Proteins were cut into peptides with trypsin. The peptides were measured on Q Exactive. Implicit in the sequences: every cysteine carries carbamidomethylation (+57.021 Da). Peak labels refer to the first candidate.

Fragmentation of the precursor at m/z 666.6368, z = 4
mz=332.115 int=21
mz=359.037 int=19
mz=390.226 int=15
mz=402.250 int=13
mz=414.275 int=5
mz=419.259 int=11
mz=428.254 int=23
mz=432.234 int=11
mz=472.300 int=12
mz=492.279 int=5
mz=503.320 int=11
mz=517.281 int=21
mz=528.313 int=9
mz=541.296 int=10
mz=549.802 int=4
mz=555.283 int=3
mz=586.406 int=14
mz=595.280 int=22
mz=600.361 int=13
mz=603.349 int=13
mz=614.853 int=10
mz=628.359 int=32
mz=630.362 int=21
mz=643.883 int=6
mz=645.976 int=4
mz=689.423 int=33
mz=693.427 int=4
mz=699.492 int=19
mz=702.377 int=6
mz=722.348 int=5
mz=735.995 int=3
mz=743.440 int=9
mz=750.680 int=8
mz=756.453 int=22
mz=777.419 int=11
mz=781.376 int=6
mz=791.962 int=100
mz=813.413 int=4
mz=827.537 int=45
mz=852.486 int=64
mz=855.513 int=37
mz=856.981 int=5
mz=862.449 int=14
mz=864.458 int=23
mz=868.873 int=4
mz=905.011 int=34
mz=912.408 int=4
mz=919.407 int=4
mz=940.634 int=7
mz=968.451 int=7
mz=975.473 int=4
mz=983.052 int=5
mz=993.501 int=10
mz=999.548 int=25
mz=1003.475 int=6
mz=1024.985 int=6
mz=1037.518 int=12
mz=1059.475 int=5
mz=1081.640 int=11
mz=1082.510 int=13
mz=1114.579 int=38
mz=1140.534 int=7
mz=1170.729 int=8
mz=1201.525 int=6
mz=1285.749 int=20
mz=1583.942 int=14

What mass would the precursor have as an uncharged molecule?
2662.518 Da, from (m/z − 1.00728) × 4.

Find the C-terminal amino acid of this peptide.
Arginine [R].

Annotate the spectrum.
586.406  y5
699.492  y6
827.537  y7
414.275  y7++
940.634  y8
1170.729  y10
1285.749  y11
743.440  y13++
791.962  y14++
528.313  y14+++
905.011  y16++
432.234  b3
628.359  b5
756.453  b6
855.513  b7
862.449  b15++
419.259  b7-H2O++
600.361  a5

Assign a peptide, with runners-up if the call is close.
RFQPVKVPEPTVDETIQILKGLR [very strong]

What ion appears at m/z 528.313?
m/z 528.313 = y14+++; the last 14 residues (PTVDETIQILKGLR), charge 3+.

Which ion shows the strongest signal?
Assignment for m/z 791.962: y14++, i.e. the last 14 residues (PTVDETIQILKGLR), charge 2+.

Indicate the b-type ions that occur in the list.
b3, b5, b6, b7 and b15.

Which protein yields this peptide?
Chaperone protein ClpC1, chloroplastic (CLPC1, Q9FI56), residues 427 to 449.